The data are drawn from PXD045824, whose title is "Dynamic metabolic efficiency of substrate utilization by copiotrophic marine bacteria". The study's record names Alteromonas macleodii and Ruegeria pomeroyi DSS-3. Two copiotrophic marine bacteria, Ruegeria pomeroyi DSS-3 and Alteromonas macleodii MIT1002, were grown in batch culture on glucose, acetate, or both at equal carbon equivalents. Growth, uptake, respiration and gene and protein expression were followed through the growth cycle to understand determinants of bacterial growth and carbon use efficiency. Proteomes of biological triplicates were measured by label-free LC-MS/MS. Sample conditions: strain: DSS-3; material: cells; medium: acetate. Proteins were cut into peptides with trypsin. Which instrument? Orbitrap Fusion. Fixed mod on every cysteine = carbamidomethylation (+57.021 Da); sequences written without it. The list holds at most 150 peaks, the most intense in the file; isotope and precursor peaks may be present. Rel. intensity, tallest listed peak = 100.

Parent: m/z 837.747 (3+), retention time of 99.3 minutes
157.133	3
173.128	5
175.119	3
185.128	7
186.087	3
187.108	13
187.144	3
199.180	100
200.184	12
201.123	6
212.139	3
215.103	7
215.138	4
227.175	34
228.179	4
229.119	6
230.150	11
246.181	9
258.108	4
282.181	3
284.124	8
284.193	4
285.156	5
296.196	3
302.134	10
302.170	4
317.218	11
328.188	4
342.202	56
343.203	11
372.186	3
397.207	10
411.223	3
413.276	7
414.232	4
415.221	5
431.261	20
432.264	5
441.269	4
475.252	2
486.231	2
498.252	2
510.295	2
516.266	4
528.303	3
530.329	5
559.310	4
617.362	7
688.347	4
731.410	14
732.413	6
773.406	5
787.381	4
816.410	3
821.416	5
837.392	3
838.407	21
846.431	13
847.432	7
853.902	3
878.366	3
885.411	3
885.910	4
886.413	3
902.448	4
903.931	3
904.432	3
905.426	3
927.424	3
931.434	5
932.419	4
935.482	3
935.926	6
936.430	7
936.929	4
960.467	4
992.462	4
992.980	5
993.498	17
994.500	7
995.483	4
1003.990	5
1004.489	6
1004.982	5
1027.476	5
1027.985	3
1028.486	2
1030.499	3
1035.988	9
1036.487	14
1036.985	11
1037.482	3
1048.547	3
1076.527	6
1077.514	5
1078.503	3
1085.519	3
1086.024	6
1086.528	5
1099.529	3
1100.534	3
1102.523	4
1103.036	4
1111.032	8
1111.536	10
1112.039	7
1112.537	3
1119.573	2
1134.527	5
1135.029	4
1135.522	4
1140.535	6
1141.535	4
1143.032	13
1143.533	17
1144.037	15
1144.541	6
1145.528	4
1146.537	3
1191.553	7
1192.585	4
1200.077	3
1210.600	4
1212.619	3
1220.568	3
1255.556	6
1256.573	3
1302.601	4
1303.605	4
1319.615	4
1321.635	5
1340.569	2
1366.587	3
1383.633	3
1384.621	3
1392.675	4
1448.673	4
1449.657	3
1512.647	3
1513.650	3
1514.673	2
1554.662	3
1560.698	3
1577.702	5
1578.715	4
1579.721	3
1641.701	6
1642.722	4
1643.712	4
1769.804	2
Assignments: 246.181 -> y2, 317.218 -> y3, 431.261 -> y4, 530.329 -> y5, 617.362 -> y6, 731.410 -> y7, 846.431 -> y8, 993.498 -> y9, 1140.535 -> y10, 1255.556 -> y11, 1641.701 -> y14, 1769.804 -> y15, 885.411 -> y15(2+), 935.926 -> y16(2+), 992.462 -> y17(2+), 1035.988 -> y18(2+), 1085.519 -> y19(2+), 1143.032 -> y20(2+), 227.175 -> b2, 342.202 -> b3, 441.269 -> b4, 528.303 -> b5, 414.232 -> y4-NH3, 1319.615 -> y12-CH4SO, 1366.587 -> y12-NH3, 1448.673 -> y13-CH4SO, 1577.702 -> y14-CH4SO, 903.931 -> y16-CH4SO(2+), 960.467 -> y17-CH4SO(2+), 1003.990 -> y18-CH4SO(2+), 1027.476 -> y18-NH3(2+), 1111.032 -> y20-CH4SO(2+), 1134.527 -> y20-NH3(2+), 510.295 -> b5-H2O, 199.180 -> a2, 413.276 -> a4, 816.410 -> prec-CH4SO(3+), 173.128 -> int(SL-CO), 186.087 -> int(NA), 187.108 -> int(VS), 187.144 -> int(LT-CO), 201.123 -> int(SL), 212.139 -> int(TK-H2O), 215.103 -> int(DV), 215.138 -> int(LT), 229.119 -> int(ID), 230.150 -> int(TK), 258.108 -> int(EQ), 284.124 -> int(DVS-H2O), 285.156 -> int(VNA), 302.134 -> int(DVS), 302.170 -> int(SLT), 328.188 -> int(IDV), 372.186 -> int(SVNA), 415.221 -> int(IDVS), 200.184 -> a2+i, 228.179 -> b2+i, 343.203 -> b3+i, 432.264 -> y4+i, 732.413 -> y7+i, 847.432 -> y8+i, 885.910 -> y15(2+)+i, 886.413 -> y15(2+)+2i, 904.432 -> y16-CH4SO(2+)+i, 936.430 -> y16(2+)+i, 936.929 -> y16(2+)+2i, 994.500 -> y9+i, 1004.489 -> y18-CH4SO(2+)+i, 1004.982 -> y18-CH4SO(2+)+2i, 1027.985 -> y18-NH3(2+)+i, 1028.486 -> y18-NH3(2+)+2i, 1036.487 -> y18(2+)+i, 1036.985 -> y18(2+)+2i, 1037.482 -> y18(2+)+3i, 1086.024 -> y19(2+)+i, 1086.528 -> y19(2+)+2i, 1111.536 -> y20-CH4SO(2+)+i, 1112.039 -> y20-CH4SO(2+)+2i, 1112.537 -> y20-CH4SO(2+)+3i, 1135.029 -> y20-NH3(2+)+i, 1135.522 -> y20-NH3(2+)+2i, 1141.535 -> y10+i, 1143.533 -> y20(2+)+i, 1144.037 -> y20(2+)+2i, 1144.541 -> y20(2+)+3i, 1578.715 -> y14-CH4SO+i, 1579.721 -> y14-CH4SO+2i
Best hit: IIDVSLTKEEQDM[Oxidation]FDNSVNAVK (near certain)
Monoisotopic mass: 2510.2210 Da
Bond coverage: 17 of 21
From protein: Malate dehydrogenase (mdh, Q5LXE1)
Residues: 285-306
Stretches of unproven order: E9-Q11, V21-K22